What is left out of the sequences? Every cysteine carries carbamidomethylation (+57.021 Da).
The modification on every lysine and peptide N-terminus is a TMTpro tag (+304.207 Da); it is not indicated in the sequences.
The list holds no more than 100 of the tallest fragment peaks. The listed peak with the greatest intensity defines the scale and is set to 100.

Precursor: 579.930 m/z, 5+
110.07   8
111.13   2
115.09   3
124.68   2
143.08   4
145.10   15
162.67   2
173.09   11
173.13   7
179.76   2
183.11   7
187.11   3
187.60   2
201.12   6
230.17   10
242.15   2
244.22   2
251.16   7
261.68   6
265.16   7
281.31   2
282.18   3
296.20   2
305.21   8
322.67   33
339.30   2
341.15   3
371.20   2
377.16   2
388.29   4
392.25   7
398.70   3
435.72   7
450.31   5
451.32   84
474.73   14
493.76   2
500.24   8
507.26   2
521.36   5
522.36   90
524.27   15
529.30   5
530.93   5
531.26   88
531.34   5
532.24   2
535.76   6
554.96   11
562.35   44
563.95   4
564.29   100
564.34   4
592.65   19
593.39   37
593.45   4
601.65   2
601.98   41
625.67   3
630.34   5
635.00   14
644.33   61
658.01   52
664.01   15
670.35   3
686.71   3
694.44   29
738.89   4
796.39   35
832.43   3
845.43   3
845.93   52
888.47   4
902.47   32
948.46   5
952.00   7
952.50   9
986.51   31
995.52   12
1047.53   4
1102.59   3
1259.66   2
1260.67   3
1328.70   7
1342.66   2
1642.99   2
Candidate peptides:
1. SHDPEEAIRHDVIVSIVTAAK [0.99]
Chemical formula: C115[13C]14H213N31[15N]4O39
Matched intensity: 75%
Backbone bonds with an ion: 18 of 20
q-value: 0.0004
Peak identities: 451.32 -> y1, 522.36 -> y2, 261.68 -> y2++, 593.39 -> y3, 694.44 -> y4, 392.25 -> b1, 529.30 -> b2, 265.16 -> b2++, 644.33 -> b3, 322.67 -> b3++, 371.20 -> b4++, 435.72 -> b5++, 500.24 -> b6++, 535.76 -> b7++, 670.35 -> b9++, 738.89 -> b10++, 796.39 -> b11++, 531.26 -> b11+++, 845.93 -> b12++, 564.29 -> b12+++, 902.47 -> b13++, 601.98 -> b13+++, 952.00 -> b14++, 635.00 -> b14+++, 995.52 -> b15++, 664.01 -> b15+++, 986.51 -> b15-H2O++, 115.09 -> internal-AA-CO, 143.08 -> internal-AA, 145.10 -> internal-TA-CO, 173.09 -> internal-TA, 173.13 -> internal-SI-CO, 183.11 -> internal-SI-H2O, 187.11 -> internal-VS, 201.12 -> internal-SI, 110.07 -> immonium H, 305.21 -> intact tag, 952.50 -> b14++ M+1

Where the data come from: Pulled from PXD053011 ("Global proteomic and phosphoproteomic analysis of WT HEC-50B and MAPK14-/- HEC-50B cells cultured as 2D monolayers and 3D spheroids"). The sample originates from Homo sapiens. Conditions of this sample: strain: HEC-50B; material: cells; time: 12 days culture; extract: phosphopeptides (Fe-NTA enrichment); mixed conditions: wild type and MAPK14 knockout, 2D monolayer and 3D spheroid; fraction: 2. The protease used was trypsin. These are HCD spectra acquired on Orbitrap Exploris 480.